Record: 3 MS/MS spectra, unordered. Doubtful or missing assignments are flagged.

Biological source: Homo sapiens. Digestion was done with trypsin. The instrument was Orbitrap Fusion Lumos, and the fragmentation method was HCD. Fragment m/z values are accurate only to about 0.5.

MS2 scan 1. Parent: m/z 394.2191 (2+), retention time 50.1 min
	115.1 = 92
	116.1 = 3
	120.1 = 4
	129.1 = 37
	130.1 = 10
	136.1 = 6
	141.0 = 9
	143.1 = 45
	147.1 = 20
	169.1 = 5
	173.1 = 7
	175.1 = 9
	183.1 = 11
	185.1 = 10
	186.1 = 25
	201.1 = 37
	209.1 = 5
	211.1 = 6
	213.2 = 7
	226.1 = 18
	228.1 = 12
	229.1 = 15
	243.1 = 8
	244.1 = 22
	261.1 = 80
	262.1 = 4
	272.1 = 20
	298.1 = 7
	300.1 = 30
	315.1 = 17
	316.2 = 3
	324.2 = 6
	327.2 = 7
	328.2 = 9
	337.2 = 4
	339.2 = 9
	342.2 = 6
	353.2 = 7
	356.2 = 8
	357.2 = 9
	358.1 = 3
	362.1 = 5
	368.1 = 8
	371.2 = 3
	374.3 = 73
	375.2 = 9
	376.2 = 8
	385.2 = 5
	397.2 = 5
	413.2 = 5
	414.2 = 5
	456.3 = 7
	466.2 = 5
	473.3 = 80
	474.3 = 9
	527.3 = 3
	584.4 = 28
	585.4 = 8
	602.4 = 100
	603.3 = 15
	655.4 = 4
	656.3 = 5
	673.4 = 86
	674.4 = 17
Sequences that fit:
1) [Carbamyl]-AAEVLNK [moderate, 75%]
Explained peaks:
	115.1 = 92 b1
	116.1 = 3 n/a
	120.1 = 4 n/a
	129.1 = 37 y1-H2O
	130.1 = 10 n/a
	136.1 = 6 n/a
	141.0 = 9 n/a
	143.1 = 45 n/a
	147.1 = 20 y1
	169.1 = 5 n/a
	173.1 = 7 n/a
	175.1 = 9 n/a
	183.1 = 11 n/a
	185.1 = 10 n/a
	186.1 = 25 b2
	201.1 = 37 n/a
	209.1 = 5 n/a
	211.1 = 6 n/a
	213.2 = 7 n/a
	226.1 = 18 n/a
	228.1 = 12 n/a
	229.1 = 15 n/a
	243.1 = 8 y2-H2O
	244.1 = 22 y2-NH3
	261.1 = 80 y2
	262.1 = 4 n/a
	272.1 = 20 n/a
	298.1 = 7 n/a
	300.1 = 30 n/a
	315.1 = 17 b3
	316.2 = 3 n/a
	324.2 = 6 n/a
	327.2 = 7 n/a
	328.2 = 9 n/a
	337.2 = 4 y6^2
	339.2 = 9 n/a
	342.2 = 6 n/a
	353.2 = 7 n/a
	356.2 = 8 y3-H2O
	357.2 = 9 y3-NH3
	358.1 = 3 n/a
	362.1 = 5 n/a
	368.1 = 8 n/a
	371.2 = 3 n/a
	374.3 = 73 y3
	375.2 = 9 y3 M+1
	376.2 = 8 n/a
	385.2 = 5 parent-H2O^2
	397.2 = 5 n/a
	413.2 = 5 n/a
	414.2 = 5 b4
	456.3 = 7 y4-NH3
	466.2 = 5 n/a
	473.3 = 80 y4
	474.3 = 9 y4 M+1
	527.3 = 3 b5
	584.4 = 28 y5-H2O
	585.4 = 8 n/a
	602.4 = 100 y5
	603.3 = 15 y5 M+1
	655.4 = 4 y6-H2O
	656.3 = 5 y6-NH3
	673.4 = 86 y6
	674.4 = 17 y6 M+1

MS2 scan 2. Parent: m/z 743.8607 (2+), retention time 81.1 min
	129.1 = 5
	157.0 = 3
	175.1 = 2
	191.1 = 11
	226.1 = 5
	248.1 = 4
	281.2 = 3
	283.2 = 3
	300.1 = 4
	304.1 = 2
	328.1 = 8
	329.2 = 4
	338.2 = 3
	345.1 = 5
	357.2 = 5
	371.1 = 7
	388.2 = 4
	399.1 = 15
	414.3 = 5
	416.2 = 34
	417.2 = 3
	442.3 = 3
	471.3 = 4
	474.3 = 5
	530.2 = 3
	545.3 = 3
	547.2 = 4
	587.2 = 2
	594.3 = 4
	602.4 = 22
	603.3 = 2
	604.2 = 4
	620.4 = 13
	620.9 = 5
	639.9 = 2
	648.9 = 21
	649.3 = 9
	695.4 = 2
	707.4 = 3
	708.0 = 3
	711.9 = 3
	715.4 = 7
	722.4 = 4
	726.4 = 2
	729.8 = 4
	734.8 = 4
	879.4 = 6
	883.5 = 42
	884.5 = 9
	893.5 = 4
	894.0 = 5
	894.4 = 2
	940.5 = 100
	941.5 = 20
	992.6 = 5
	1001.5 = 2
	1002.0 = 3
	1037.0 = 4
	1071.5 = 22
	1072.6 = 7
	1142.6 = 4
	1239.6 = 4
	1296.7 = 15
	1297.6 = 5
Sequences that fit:
1) [Carbamyl]-M[Oxidation]GPAMGPALGAGIER [strong, 90%]
Share of listed intensity explained: 75% | Bond coverage: 12 of 14 | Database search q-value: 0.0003 | Residues the ladder does not order: P7-A8, G12-I13
Explained peaks:
	129.1 = 5 n/a
	157.0 = 3 n/a
	175.1 = 2 y1
	191.1 = 11 b1
	226.1 = 5 n/a
	248.1 = 4 b2
	281.2 = 3 n/a
	283.2 = 3 n/a
	300.1 = 4 n/a
	304.1 = 2 y2
	328.1 = 8 b3-NH3
	329.2 = 4 n/a
	338.2 = 3 n/a
	345.1 = 5 b3
	357.2 = 5 n/a
	371.1 = 7 n/a
	388.2 = 4 a4
	399.1 = 15 b4-NH3 or y3-H2O
	414.3 = 5 n/a
	416.2 = 34 b4
	417.2 = 3 n/a
	442.3 = 3 y9^2
	471.3 = 4 n/a
	474.3 = 5 y4
	530.2 = 3 n/a
	545.3 = 3 y5
	547.2 = 4 b5
	587.2 = 2 n/a
	594.3 = 4 n/a
	602.4 = 22 y6
	603.3 = 2 y6 M+1
	604.2 = 4 b6
	620.4 = 13 y13^2
	620.9 = 5 n/a
	639.9 = 2 n/a
	648.9 = 21 y14^2
	649.3 = 9 n/a
	695.4 = 2 n/a
	707.4 = 3 n/a
	708.0 = 3 n/a
	711.9 = 3 n/a
	715.4 = 7 y7
	722.4 = 4 n/a
	726.4 = 2 n/a
	729.8 = 4 n/a
	734.8 = 4 parent-H2O^2
	879.4 = 6 n/a
	883.5 = 42 y9
	884.5 = 9 y9 M+1
	893.5 = 4 n/a
	894.0 = 5 n/a
	894.4 = 2 n/a
	940.5 = 100 y10
	941.5 = 20 y10 M+1
	992.6 = 5 n/a
	1001.5 = 2 n/a
	1002.0 = 3 n/a
	1037.0 = 4 n/a
	1071.5 = 22 y11
	1072.6 = 7 y11 M+1
	1142.6 = 4 y12
	1239.6 = 4 y13
	1296.7 = 15 y14
	1297.6 = 5 y14 M+1

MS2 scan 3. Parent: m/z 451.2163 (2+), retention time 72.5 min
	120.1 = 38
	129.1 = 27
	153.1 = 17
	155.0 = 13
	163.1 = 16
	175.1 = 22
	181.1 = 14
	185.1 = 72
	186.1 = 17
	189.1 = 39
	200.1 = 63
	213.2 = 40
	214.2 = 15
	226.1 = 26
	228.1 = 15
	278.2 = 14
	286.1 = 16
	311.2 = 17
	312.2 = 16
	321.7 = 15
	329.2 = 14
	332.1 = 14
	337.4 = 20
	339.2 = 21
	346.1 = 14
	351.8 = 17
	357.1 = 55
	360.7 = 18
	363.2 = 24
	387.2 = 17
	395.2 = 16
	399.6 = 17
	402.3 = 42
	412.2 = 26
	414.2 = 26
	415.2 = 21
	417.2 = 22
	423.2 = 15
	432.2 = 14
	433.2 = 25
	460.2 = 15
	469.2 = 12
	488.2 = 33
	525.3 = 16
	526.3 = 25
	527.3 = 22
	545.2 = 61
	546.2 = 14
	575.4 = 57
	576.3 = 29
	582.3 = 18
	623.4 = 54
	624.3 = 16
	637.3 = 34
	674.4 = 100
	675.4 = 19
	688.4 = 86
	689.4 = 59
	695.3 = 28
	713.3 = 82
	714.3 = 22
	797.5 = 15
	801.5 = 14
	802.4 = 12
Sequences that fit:
1) MGPAMGPALG [very strong, 99%]
Share of listed intensity explained: 23% | Bond coverage: 5 of 9 | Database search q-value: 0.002 | Residues the ladder does not order: M1-G2, G6-A8, L9-G10
Explained peaks:
	120.1 = 38 n/a
	129.1 = 27 n/a
	153.1 = 17 n/a
	155.0 = 13 n/a
	163.1 = 16 n/a
	175.1 = 22 n/a
	181.1 = 14 n/a
	185.1 = 72 n/a
	186.1 = 17 n/a
	189.1 = 39 y2
	200.1 = 63 n/a
	213.2 = 40 n/a
	214.2 = 15 n/a
	226.1 = 26 n/a
	228.1 = 15 n/a
	278.2 = 14 n/a
	286.1 = 16 b3
	311.2 = 17 n/a
	312.2 = 16 n/a
	321.7 = 15 n/a
	329.2 = 14 a4
	332.1 = 14 n/a
	337.4 = 20 n/a
	339.2 = 21 y4-H2O or b4-H2O
	346.1 = 14 n/a
	351.8 = 17 n/a
	357.1 = 55 b4 or y4
	360.7 = 18 n/a
	363.2 = 24 n/a
	387.2 = 17 n/a
	395.2 = 16 n/a
	399.6 = 17 n/a
	402.3 = 42 n/a
	412.2 = 26 n/a
	414.2 = 26 y5
	415.2 = 21 n/a
	417.2 = 22 n/a
	423.2 = 15 n/a
	432.2 = 14 n/a
	433.2 = 25 n/a
	460.2 = 15 n/a
	469.2 = 12 n/a
	488.2 = 33 b5
	525.3 = 16 n/a
	526.3 = 25 n/a
	527.3 = 22 n/a
	545.2 = 61 y6
	546.2 = 14 y6 M+1
	575.4 = 57 n/a
	576.3 = 29 n/a
	582.3 = 18 n/a
	623.4 = 54 n/a
	624.3 = 16 n/a
	637.3 = 34 n/a
	674.4 = 100 n/a
	675.4 = 19 n/a
	688.4 = 86 n/a
	689.4 = 59 n/a
	695.3 = 28 b8-H2O
	713.3 = 82 y8
	714.3 = 22 y8 M+1
	797.5 = 15 n/a
	801.5 = 14 n/a
	802.4 = 12 n/a